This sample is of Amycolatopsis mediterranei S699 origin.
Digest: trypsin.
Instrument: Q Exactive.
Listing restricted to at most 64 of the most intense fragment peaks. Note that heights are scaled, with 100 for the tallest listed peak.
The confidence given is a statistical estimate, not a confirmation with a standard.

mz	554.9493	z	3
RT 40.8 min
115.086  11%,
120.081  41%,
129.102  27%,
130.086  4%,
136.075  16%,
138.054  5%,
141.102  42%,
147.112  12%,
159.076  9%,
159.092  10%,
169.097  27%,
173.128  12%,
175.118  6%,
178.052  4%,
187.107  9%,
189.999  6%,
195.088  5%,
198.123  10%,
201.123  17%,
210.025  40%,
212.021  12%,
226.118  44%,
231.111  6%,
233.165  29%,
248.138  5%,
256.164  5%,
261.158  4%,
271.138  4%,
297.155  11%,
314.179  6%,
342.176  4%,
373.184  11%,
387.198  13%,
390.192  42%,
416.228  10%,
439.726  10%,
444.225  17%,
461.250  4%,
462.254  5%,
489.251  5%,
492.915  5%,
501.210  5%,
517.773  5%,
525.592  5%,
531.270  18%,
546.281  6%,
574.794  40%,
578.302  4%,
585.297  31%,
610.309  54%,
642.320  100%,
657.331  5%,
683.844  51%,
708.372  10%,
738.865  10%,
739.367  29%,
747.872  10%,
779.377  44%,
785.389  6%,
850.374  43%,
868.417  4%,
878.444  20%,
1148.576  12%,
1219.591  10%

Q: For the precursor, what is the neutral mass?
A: Computed: 1661.826 Da. Method: (m/z − 1.00728) × 3.

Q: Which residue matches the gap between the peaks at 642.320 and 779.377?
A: Spacing 137.057 -> histidine (H), residue mass 137.059.

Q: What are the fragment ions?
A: 387.198 y3 | 585.297 y5 | 642.320 y6 | 779.377 y7 | 390.192 y7 2+ | 878.444 y8 | 439.726 y8 2+ | 517.773 y10 2+ | 546.281 y11 2+ | 1148.576 y12 | 574.794 y12 2+ | 610.309 y13 2+ | 683.844 y14 2+ | 747.872 y15 2+ | 531.270 y16 3+ | 169.097 b2 | 297.155 b3 | 444.225 b4 | 785.389 b9 | 738.865 y15-H2O 2+ | 739.367 y15-NH3 2+ | 141.102 a2 | 416.228 a4 | 195.088 int HG | 198.123 int PQ-CO | 226.118 int PQ | 256.164 int GVV | 271.138 int GGGV | 373.184 int PQF | 120.081 imm. F

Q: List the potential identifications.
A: APQFAGGGVVHGPTPRD (0.99)